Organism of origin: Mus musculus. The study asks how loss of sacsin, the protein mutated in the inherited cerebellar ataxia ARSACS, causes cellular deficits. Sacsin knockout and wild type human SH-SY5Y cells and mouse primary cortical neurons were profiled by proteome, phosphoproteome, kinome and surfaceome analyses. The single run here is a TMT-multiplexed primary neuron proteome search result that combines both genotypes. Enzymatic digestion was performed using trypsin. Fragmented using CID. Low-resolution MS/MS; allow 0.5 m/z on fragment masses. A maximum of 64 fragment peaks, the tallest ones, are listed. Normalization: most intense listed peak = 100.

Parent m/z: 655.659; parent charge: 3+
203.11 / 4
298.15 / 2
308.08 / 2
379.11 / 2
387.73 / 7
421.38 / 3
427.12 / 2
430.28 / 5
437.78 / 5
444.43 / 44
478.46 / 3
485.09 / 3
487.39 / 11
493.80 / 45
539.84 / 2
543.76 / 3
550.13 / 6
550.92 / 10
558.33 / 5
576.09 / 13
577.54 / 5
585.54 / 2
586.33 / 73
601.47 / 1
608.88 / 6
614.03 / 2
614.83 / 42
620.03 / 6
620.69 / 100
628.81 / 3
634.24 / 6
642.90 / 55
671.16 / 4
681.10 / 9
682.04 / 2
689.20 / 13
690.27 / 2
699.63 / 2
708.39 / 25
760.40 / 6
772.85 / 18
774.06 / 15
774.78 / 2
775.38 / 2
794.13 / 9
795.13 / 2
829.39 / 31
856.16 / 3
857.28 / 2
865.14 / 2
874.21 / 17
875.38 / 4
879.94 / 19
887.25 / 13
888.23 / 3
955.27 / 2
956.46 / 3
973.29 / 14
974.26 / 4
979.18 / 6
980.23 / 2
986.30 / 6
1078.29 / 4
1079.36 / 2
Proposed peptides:
#1 [+229.1629]-NNSNDIVNAIMELTM[+57.0215], 40%
Precursor neutral mass: 1963.955 Da
Peak labels:
493.80	b7 2+
550.13	y4
550.92	b8 2+
586.33	b9 2+
642.90	b10 2+
681.10	y5
682.04	y5 isotope
708.39	b11 2+
772.85	b12 2+
794.13	y6
795.13	y6 isotope
829.39	b13 2+
865.14	y7
879.94	b14 2+
887.25	b6
888.23	b6 isotope
979.18	y8
980.23	y8 isotope
986.30	b7
1078.29	y9
1079.36	y9 isotope